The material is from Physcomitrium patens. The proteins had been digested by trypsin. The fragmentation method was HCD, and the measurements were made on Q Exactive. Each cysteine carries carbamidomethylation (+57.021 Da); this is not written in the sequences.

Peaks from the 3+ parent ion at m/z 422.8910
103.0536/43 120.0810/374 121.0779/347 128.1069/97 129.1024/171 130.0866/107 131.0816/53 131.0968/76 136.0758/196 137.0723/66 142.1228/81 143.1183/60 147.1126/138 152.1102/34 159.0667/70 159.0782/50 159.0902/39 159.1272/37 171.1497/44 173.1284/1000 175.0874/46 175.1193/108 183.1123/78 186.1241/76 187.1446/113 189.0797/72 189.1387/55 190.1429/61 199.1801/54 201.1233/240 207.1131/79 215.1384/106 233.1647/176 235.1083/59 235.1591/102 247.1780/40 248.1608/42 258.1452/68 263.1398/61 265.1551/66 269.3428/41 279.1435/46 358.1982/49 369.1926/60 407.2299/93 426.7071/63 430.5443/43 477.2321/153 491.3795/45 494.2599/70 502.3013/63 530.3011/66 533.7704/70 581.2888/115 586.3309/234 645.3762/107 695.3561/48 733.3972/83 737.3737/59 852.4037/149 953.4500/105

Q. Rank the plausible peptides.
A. SLLTDDKSPYK, probability 0.99

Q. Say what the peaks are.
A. 173.1284 = a2, 201.1233 = b2, 136.0758 = imm(Y), 129.1024 = y1-H2O, 477.2321 = y8(2+), 852.4037 = y7, 147.1126 = y1, 130.0866 = y1-NH3, 953.4500 = y8, 407.2299 = y3, 183.1123 = b2-H2O, 533.7704 = y9(2+), 494.2599 = y4, 426.7071 = y7(2+), 369.1926 = y6(2+), 737.3737 = y6

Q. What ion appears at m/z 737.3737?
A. m/z 737.3737 corresponds to y6, i.e. the last 6 residues (DKSPYK), charge 1+.

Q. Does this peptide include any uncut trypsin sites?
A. Missed after K7; count 1.

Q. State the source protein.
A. Rhodanese domain-containing protein (PHYPA_013291, A9TJL4), residues 85 to 95; it is shared, with other genes numbering 1.